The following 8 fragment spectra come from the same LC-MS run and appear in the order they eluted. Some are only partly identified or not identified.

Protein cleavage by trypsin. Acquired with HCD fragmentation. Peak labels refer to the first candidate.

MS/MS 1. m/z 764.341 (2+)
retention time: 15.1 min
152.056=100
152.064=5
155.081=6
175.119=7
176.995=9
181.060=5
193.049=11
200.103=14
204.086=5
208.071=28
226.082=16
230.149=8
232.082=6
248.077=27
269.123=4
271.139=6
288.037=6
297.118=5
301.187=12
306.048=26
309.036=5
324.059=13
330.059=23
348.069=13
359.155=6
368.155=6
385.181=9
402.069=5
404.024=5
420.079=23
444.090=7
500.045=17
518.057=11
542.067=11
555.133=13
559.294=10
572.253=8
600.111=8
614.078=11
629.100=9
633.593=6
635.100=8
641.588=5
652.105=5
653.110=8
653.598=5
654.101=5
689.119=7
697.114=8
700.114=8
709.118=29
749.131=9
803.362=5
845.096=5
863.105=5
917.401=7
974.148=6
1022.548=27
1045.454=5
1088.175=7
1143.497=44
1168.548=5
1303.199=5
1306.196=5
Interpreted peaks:
m/z 175.119: y1+ +R
m/z 559.294: y4+ +QQQ
m/z 803.362: y6+ +ED
m/z 917.401: y7+ +N
m/z 1143.497: y9+ +PE
m/z 572.253: y9++
m/z 200.103: b3+ +GAA
m/z 271.139: b4+ +A
m/z 385.181: b5+ +N
m/z 368.155: b5-NH3+
Sequence: GAAANPENEDQQQR
Confidence: 99%
Other candidates: -
Theoretical neutral mass: 1526.6710 Da
Matched intensity: 16%

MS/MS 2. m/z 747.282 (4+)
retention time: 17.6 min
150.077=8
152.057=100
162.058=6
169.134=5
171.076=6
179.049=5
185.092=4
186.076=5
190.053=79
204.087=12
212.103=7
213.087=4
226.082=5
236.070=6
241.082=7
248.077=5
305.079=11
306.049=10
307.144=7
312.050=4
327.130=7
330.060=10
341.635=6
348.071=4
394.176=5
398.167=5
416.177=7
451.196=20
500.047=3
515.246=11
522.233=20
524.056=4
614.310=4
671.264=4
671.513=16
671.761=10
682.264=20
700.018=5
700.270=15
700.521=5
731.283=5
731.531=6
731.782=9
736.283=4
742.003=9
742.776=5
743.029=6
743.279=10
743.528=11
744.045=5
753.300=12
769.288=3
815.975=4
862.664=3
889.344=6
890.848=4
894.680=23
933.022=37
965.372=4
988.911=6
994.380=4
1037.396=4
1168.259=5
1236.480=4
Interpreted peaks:
m/z 307.144: y2+ +C[+57.0215]K
m/z 894.680: y23+++
m/z 671.264: y23++++
m/z 933.022: y24+++ +D
m/z 700.018: y24++++
m/z 190.053: b1+ +[+42.0106]-M[+15.9949]
m/z 305.079: b2+ +D
m/z 241.082: b2-CH4SO+
m/z 162.058: a1+
m/z 731.283: p-CH4SO++++
m/z 742.776: p-H2O++++
m/z 743.029: p-NH3++++
m/z 327.130: internal DPN
m/z 700.270: y24++++ isotope
m/z 700.521: y24++++ 2nd isotope
m/z 731.531: p-CH4SO++++ isotope
m/z 731.782: p-CH4SO++++ 2nd isotope
m/z 743.279: p-NH3++++ isotope
m/z 743.528: p-NH3++++ 2nd isotope
Sequence: [+42.0106]-M[+15.9949]DPNC[+57.0215]SC[+57.0215]AAGVSC[+57.0215]TC[+57.0215]ASSC[+57.0215]KC[+57.0215]KEC[+57.0215]K
Confidence: 60%
Other candidates: -

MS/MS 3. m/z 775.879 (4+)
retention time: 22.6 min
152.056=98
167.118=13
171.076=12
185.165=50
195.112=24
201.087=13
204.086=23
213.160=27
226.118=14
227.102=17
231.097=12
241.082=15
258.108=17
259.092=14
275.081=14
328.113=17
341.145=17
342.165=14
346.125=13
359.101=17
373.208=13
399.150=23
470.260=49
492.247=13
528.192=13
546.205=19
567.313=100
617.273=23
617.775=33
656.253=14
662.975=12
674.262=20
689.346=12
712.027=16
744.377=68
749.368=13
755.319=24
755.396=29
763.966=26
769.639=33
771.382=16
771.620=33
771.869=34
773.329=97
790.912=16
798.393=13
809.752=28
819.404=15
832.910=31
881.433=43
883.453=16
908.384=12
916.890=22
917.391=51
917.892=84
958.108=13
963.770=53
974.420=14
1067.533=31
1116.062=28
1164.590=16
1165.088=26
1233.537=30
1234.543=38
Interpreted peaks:
m/z 373.208: y3+ +PEK
m/z 470.260: y4+ +P
m/z 567.313: y5+ +P
m/z 755.396: y14++
m/z 790.912: y15++ +A
m/z 883.453: y17++ +GQ
m/z 1067.533: y21++
m/z 712.027: y21+++
m/z 1116.062: y22++ +P
m/z 744.377: y22+++
m/z 1164.590: y23++ +P
m/z 809.752: y24+++ +V
m/z 259.092: b2+ +EE
m/z 346.125: b3+ +S
m/z 546.205: b5+ +AE
m/z 674.262: b6+ +Q
m/z 773.329: b7+ +V
m/z 492.247: y9-H2O++
m/z 241.082: b2-H2O+
m/z 328.113: b3-H2O+
m/z 399.150: b4-H2O+
m/z 528.192: b5-H2O+
m/z 656.253: b6-H2O+
m/z 755.319: b7-H2O+
m/z 231.097: a2+
m/z 771.382: p-H2O++++
m/z 771.620: p-NH3++++
m/z 167.118: internal PP-CO
m/z 195.112: internal PP
m/z 201.087: internal AE
m/z 227.102: internal PE
m/z 258.108: internal EQ
m/z 771.869: p-NH3++++ isotope
m/z 1165.088: y23++ isotope
Sequence: EESAEQVPPPAEAGQAPTGRPEHPAPPPEK
Confidence: 90%
Other candidates: -
Theoretical neutral mass: 3099.4898 Da
Matched intensity: 51%

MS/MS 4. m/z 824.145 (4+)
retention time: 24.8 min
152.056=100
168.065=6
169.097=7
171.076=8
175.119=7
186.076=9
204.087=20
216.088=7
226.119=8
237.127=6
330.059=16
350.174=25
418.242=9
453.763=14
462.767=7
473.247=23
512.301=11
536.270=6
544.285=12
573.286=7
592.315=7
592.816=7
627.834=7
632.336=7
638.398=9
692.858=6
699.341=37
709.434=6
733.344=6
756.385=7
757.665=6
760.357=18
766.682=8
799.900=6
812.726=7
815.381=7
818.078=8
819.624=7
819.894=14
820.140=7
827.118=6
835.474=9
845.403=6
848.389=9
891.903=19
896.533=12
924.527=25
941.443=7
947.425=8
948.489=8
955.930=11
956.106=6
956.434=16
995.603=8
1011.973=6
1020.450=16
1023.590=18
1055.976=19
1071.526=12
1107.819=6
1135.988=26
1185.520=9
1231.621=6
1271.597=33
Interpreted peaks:
m/z 175.119: y1+ +R
m/z 473.247: y5+
m/z 237.127: y5++
m/z 544.285: y6+ +A
m/z 760.357: y8+ +SE
m/z 1271.597: y14+
m/z 733.344: y16++ +GH
m/z 848.389: y18++ +TE
m/z 891.903: y19++ +S
m/z 955.930: y20++ +Q
m/z 1020.450: y21++ +E
m/z 1055.976: y22++ +A
m/z 1135.988: y23++ +C[+57.0215]
m/z 757.665: y23+++
m/z 1185.520: y24++ +V
m/z 638.398: b6+
m/z 709.434: b7+ +A
m/z 924.527: b10+ +GSA
m/z 462.767: b10++
m/z 1023.590: b11+ +V
m/z 512.301: b11++
m/z 592.315: b12++ +C[+57.0215]
m/z 627.834: b13++ +A
m/z 756.385: b15++ +EQ
m/z 799.900: b16++ +S
m/z 845.403: b26+++
m/z 956.434: y10-NH3+
m/z 947.425: y20-NH3++
m/z 835.474: b9-H2O+
m/z 418.242: b9-H2O++
m/z 453.763: b10-H2O++
m/z 896.533: a10+
m/z 995.603: a11+
m/z 819.894: p-NH3++++
m/z 169.097: internal AP
m/z 226.119: internal APG
m/z 592.816: b12++ isotope
m/z 820.140: p-NH3++++ isotope
Sequence: LRPTAVAGSAVC[+57.0215]AEQSTEGHPGSGNVSEAPGSGR
Confidence: 90%
Other candidates: -
Theoretical neutral mass: 3292.5491 Da
Matched intensity: 56%

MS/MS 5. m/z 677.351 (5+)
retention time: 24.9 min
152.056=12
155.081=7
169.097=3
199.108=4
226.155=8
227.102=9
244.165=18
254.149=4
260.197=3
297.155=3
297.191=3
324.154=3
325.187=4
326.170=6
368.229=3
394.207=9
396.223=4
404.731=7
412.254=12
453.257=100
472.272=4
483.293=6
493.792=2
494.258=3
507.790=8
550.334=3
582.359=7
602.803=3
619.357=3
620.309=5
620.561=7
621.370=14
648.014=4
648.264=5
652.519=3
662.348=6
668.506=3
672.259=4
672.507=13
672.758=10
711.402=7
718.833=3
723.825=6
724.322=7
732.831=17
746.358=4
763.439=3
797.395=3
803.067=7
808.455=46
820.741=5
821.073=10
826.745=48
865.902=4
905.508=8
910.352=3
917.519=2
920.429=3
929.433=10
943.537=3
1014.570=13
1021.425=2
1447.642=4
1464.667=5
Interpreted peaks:
m/z 244.165: y2+ +PK
m/z 412.254: y4+ +PA
m/z 483.293: y5+ +A
m/z 582.359: y6+ +V
m/z 711.402: y7+ +E
m/z 808.455: y8+ +P
m/z 404.731: y8++
m/z 905.508: y9+ +P
m/z 453.257: y9++
m/z 763.439: y16++
m/z 910.352: b7+
m/z 1464.667: b12+
m/z 732.831: b12++
m/z 929.433: b16++
m/z 746.358: b20+++
m/z 803.067: b22+++ +VA
m/z 826.745: b23+++ +A
m/z 226.155: y2-H2O+
m/z 297.191: y3-H2O+
m/z 1021.425: b8-NH3+
m/z 1447.642: b12-NH3+
m/z 723.825: b12-H2O++
m/z 724.322: b12-NH3++
m/z 920.429: b16-H2O++
m/z 155.081: internal PG
m/z 169.097: internal PA
m/z 199.108: internal TP
m/z 227.102: internal PE
m/z 254.149: internal PGV
m/z 297.155: internal PAQ
m/z 324.154: internal PPE
m/z 325.187: internal PGVA
m/z 326.170: internal PEV
m/z 394.207: internal PPAQ
m/z 396.223: internal PGVAA
m/z 494.258: internal PPEVA
m/z 550.334: internal PKPGVA
m/z 619.357: internal PPAQPK
Sequence: QEQHEEEKTPEVPPAQPKPGVAAPPEVAPAPK
Confidence: 90%
Other candidates: -
Theoretical neutral mass: 3381.7205 Da
Matched intensity: 73%

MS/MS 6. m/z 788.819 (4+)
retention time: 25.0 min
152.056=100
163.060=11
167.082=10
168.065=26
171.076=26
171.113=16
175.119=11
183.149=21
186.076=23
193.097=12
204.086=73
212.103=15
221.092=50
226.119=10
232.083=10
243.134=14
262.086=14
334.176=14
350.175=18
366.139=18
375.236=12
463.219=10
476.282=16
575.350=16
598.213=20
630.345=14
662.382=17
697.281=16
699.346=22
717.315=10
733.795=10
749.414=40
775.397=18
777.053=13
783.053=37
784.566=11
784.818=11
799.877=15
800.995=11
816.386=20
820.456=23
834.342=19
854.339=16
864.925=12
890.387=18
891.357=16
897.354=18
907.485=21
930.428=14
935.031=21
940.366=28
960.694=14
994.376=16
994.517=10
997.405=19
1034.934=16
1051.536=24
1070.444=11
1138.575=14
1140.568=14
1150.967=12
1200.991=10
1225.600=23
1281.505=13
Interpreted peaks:
m/z 598.213: y4+
m/z 697.281: y5+ +V
m/z 834.342: y6+ +H
m/z 994.376: y7+ +C[+57.0215]
m/z 890.387: y14++
m/z 1034.934: y17++ +SSD
m/z 1070.444: y18++ +A
m/z 1200.991: y20++ +TC[+57.0215]
m/z 800.995: y20+++
m/z 854.339: y21+++ +C[+57.0215]
m/z 897.354: y22+++ +E
m/z 940.366: y23+++ +E
m/z 733.795: y24++++ +L
m/z 221.092: b2+ +YG
m/z 334.176: b3+ +L
m/z 463.219: b4+ +E
m/z 1150.967: b20-H2O++
m/z 193.097: a2+
m/z 784.566: p-NH3++++
m/z 784.818: p-NH3++++ isotope
Sequence: YGLEEC[+57.0215]TC[+57.0215]ASSDGKDDKELC[+57.0215]HVC[+57.0215]C[+57.0215]MK
Confidence: 90%
Other candidates: -
Theoretical neutral mass: 3151.2483 Da
Matched intensity: 27%
Likely also present: ASASGSGAQVGGPISSGSSASSVTVTR, 3+, precursor 789.06. Ions: y1+ 175.119, y3+ 375.236, y4+ 476.282, y5+ 575.350, y6+ 662.382, b9+ 717.315, y7+ 749.414, b10+ 816.386, y8+ 820.456, y9+ 907.485, b12+ 930.428, y10+ 994.517, y11+ 1051.536, y12+ 1138.575, b14+ 1140.568, y13+ 1225.600

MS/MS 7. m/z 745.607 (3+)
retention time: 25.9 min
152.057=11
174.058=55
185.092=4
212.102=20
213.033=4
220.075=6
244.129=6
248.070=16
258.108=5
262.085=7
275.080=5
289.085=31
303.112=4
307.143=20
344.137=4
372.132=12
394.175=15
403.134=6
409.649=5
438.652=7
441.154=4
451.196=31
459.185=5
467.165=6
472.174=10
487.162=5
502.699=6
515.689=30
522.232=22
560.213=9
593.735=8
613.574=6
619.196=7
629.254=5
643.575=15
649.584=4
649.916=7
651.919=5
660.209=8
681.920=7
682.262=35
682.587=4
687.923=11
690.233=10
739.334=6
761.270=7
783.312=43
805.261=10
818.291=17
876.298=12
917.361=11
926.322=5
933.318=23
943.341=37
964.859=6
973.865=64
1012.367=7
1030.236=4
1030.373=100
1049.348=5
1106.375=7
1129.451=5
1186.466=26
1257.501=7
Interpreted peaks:
m/z 307.143: y2+ +C[+57.0215]K
m/z 394.175: y3+ +S
m/z 451.196: y4+ +G
m/z 522.232: y5+ +A
m/z 682.262: y6+ +C[+57.0215]
m/z 783.312: y7+ +T
m/z 943.341: y8+ +C[+57.0215]
m/z 472.174: y8++
m/z 1030.373: y9+ +S
m/z 515.689: y9++
m/z 1129.451: y10+ +V
m/z 1186.466: y11+ +G
m/z 593.735: y11++
m/z 1257.501: y12+ +A
m/z 629.254: y12++
m/z 973.865: y18++
m/z 649.584: y18+++
m/z 687.923: y19+++ +D
m/z 174.058: b1+ +[+42.0106]-M
m/z 289.085: b2+ +D
m/z 660.209: b5+ +PNC[+57.0215]
m/z 1049.348: b9+
m/z 1106.375: b10+ +G
m/z 926.322: y8-NH3+
m/z 1012.367: y9-H2O+
m/z 964.859: y18-H2O++
m/z 212.102: internal PN
m/z 220.075: internal C[+57.0215]S-CO
m/z 244.129: internal GVS
m/z 248.070: internal C[+57.0215]S
m/z 262.085: internal C[+57.0215]T
m/z 275.080: internal NC[+57.0215]
m/z 303.112: internal C[+57.0215]AA
m/z 372.132: internal PNC[+57.0215]
m/z 487.162: internal DPNC[+57.0215]
m/z 619.196: internal PNC[+57.0215]SC[+57.0215]
m/z 690.233: internal PNC[+57.0215]SC[+57.0215]A
m/z 649.916: y18+++ isotope
Sequence: [+42.0106]-MDPNC[+57.0215]SC[+57.0215]AAGVSC[+57.0215]TC[+57.0215]AGSC[+57.0215]K
Confidence: 99%
Other candidates: -
Theoretical neutral mass: 2233.7989 Da
Matched intensity: 78%

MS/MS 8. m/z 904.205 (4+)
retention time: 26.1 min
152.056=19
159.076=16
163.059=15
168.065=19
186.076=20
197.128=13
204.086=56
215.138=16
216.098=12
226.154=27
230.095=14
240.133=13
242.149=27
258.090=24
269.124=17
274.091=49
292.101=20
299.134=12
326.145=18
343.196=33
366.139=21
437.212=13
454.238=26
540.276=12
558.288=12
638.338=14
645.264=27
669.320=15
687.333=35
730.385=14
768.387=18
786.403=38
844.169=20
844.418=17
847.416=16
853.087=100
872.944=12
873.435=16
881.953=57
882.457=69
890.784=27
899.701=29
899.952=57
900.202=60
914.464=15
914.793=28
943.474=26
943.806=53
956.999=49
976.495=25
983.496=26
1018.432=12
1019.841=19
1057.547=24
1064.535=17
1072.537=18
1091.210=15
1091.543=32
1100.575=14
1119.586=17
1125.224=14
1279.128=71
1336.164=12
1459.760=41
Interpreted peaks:
m/z 1119.586: y10+
m/z 1459.760: y14+
m/z 730.385: y14++
m/z 956.999: y19++
m/z 638.338: y19+++
m/z 1279.128: y25++
m/z 853.087: y25+++
m/z 890.784: y26+++ +L
m/z 914.464: y27+++ +A
m/z 1091.210: y33+++
m/z 242.149: b3+ +GAL
m/z 343.196: b4+ +T
m/z 558.288: b7+ +GGT
m/z 687.333: b8+ +E
m/z 786.403: b9+ +V
m/z 873.435: b10+ +S
m/z 1057.547: b12+ +AL
m/z 943.474: b30+++
m/z 976.495: b31+++ +V
m/z 1091.543: y22-NH3++
m/z 540.276: b7-H2O+
m/z 669.320: b8-H2O+
m/z 768.387: b9-H2O+
m/z 899.701: p-H2O++++
m/z 899.952: p-NH3++++
m/z 159.076: internal TG
m/z 197.128: internal PV
m/z 215.138: internal LT
m/z 216.098: internal TN
m/z 226.154: internal KP
m/z 230.095: internal PC[+57.0215]-CO
m/z 258.090: internal PC[+57.0215]
m/z 269.124: internal PGN
m/z 326.145: internal TSH
m/z 454.238: internal PGNGK
m/z 645.264: internal PC[+57.0215]TTNA
m/z 900.202: p-NH3++++ isotope
m/z 914.793: y27+++ isotope
m/z 943.806: b30+++ isotope
Sequence: GALTGGTEVSALPC[+57.0215]TTNAPGNGKPVGSPHVVTSHQSK
Confidence: 90%
Other candidates: -
Theoretical neutral mass: 3612.7955 Da
Matched intensity: 66%